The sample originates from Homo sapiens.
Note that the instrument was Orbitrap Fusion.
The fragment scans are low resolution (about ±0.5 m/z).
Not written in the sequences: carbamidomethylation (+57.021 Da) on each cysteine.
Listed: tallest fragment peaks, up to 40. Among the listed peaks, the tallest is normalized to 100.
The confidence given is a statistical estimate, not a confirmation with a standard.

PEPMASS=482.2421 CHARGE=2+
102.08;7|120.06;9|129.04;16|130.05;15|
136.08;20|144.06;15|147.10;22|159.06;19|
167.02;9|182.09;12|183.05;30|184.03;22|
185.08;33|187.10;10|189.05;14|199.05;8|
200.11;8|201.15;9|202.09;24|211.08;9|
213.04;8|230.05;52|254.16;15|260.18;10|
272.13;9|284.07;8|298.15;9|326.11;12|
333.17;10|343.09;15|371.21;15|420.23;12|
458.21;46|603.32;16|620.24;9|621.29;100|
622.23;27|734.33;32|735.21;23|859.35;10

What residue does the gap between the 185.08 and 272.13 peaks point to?
Subtraction gives 87.05, which matches the residue mass of serine (S) (87.03).

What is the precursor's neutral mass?
962.470 Da, from (m/z − 1.00728) × 2.

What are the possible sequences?
NDIYSVSR(+10)
Assignment confidence: 99%
Other contenders: none found

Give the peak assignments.
  621.29 y5
  230.05 b2
  458.21 y4
  185.08 y1
  734.33 y6
  622.23 y5 13C
  202.09 a2
  136.08 imm. Y
  603.32 y5-H2O
  371.21 y3
  254.16 y2-H2O
  343.09 b3
  326.11 b3-NH3
  272.13 y2
  167.02 y1-H2O
  213.04 b2-NH3

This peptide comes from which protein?
ATP-dependent RNA helicase SUPV3L1, mitochondrial (SUPV3L1, Q8IYB8), residues 376 to 383.

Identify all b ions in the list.
b2 and b3.

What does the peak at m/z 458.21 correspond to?
The peak at m/z 458.21 is assigned to y4, which represents the last 4 residues (SVSR), charge 1+.

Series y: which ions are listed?
y1, y2, y3, y4, y5 and y6.